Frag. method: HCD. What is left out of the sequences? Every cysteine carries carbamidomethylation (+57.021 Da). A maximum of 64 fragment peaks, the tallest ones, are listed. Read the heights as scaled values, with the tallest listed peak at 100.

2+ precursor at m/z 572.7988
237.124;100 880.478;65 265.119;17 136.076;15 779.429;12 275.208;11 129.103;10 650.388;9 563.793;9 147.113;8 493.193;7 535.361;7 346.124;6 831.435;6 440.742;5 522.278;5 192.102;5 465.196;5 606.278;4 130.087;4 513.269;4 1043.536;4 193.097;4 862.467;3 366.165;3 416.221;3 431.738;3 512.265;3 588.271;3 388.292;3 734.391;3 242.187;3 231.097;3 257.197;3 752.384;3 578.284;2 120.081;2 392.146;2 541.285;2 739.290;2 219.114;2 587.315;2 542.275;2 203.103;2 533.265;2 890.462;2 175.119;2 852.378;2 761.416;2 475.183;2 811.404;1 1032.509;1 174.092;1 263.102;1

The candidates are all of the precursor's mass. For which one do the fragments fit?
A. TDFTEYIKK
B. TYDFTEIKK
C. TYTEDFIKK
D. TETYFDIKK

C
A count of matched b and y ions gives 6 for A, 8 for B, 12 for C and 7 for D.

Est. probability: 0.99
Annotation:
237.124,a2
880.478,y7
265.119,b2
136.076,imm. Y
779.429,y6
275.208,y2
129.103,y1-18
650.388,y5
563.793,precursor-18(2+)
147.113,y1
493.193,int(TEDF)
535.361,y4
346.124,int(TED)
440.742,y7(2+)
522.278,y8(2+)
130.087,y1-17
513.269,y8-18(2+)
1043.536,y8
862.467,y7-18
366.165,b3
431.738,y7-18(2+)
388.292,y3
242.187,int(IK)
231.097,int(TE)
257.197,y2-18
120.081,imm. F
392.146,int(EDF)
739.290,b6-18
203.103,int(TE-28)
852.378,b7-18
761.416,y6-18
263.102,int(DF)